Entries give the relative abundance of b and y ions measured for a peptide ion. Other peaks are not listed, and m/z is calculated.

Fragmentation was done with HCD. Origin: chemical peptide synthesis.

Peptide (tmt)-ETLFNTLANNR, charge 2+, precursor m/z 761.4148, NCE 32
175.119 699 = y1
289.162 280 = y2
359.213 909 = b1
403.205 120 = y3
460.260 500 = b2
474.242 210 = y4
573.345 629 = b3
587.326 250 = y5
688.374 200 = y6
720.413 490 = b4
802.417 310 = y7
834.456 529 = b5
935.504 689 = b6
949.485 639 = y8
1048.588 509 = b7
1062.569 440 = y9
1119.625 420 = b8
1163.617 999 = y10
1233.668 180 = b9
1347.711 390 = b10

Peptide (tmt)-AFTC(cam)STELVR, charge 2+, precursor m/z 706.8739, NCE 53
175.119 999 = y1
274.187 110 = y2
301.207 979 = b1
387.271 140 = y3
448.276 689 = b2
516.314 30 = y4
549.323 320 = b3
617.362 20 = y5
704.394 10 = y6
709.354 140 = b4
796.386 80 = b5
897.434 20 = b6

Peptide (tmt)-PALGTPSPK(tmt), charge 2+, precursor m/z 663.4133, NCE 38
327.223 40 = b1
376.276 390 = y1
398.260 569 = b2
473.328 959 = y2
511.344 370 = b3
560.361 80 = y3
568.366 320 = b4
657.413 999 = y4
669.413 490 = b5
758.461 80 = y5
815.482 310 = y6
853.498 170 = b7
928.567 120 = y7
999.604 50 = y8

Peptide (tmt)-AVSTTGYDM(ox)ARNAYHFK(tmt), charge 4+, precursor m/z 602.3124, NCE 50
301.207 999 = b1
330.705 100 = y3²⁺
376.276 769 = y1
400.276 709 = b2
412.237 10 = y4²⁺
487.308 519 = b3
523.344 879 = y2
588.355 200 = b4
618.346 20 = y8²⁺
660.403 190 = y3
689.403 120 = b5
746.425 240 = b6
792.388 10 = b13²⁺
823.466 40 = y4
894.503 30 = y5
909.488 40 = b7
1008.546 20 = y6
1024.515 130 = b8
1497.747 40 = y10

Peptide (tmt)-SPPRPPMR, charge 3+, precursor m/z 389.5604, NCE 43
175.119 500 = y1
202.110 20 = y3²⁺
250.636 40 = y4²⁺
306.159 40 = y2
317.202 999 = b1
334.208 130 = b4²⁺
377.213 40 = y6²⁺
382.734 130 = b5²⁺
403.212 260 = y3
414.255 30 = b2
425.739 70 = y7²⁺
500.265 450 = y4